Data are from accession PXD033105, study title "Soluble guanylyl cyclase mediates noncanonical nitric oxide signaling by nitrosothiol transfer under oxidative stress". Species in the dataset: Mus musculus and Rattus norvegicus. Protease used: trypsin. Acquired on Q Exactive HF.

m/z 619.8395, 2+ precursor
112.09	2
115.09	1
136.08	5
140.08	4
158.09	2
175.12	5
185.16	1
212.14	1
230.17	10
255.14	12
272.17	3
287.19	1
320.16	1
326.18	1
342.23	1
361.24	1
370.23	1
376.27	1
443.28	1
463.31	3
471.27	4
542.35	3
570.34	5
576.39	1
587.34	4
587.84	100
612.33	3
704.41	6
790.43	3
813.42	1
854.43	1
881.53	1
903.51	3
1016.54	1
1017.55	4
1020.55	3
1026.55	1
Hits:
#1 [TMT6plex]-GM[Oxidation]TVYGLPR 99%
Modified residues: a TMT 6/10/11-plex tag on the N-terminus and oxidation on M2
Formula: C52[13C]4H92N13[15N]O15S
Calculated mass: 1237.6692 Da
Precursor mass error: -3.8 ppm
Bond coverage: 5 of 8
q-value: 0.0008
Observed mass: 1237.664 Da
Residues whose order the peaks leave open: M2-T3, V4-G6
Annotated peaks: 175.12: y1, 272.17: y2, 704.41: y6, 287.19: b1, 854.43: b6, 158.09: y1-NH3, 255.14: y2-NH3, 370.23: b2-CH4SO, 471.27: b3-CH4SO, 570.34: b4-CH4SO, 790.43: b6-CH4SO, 903.51: b7-CH4SO, 587.84: prec-CH4SO(2+), 112.09: immonium R-NH3, 136.08: immonium Y, 230.17: cleaved tag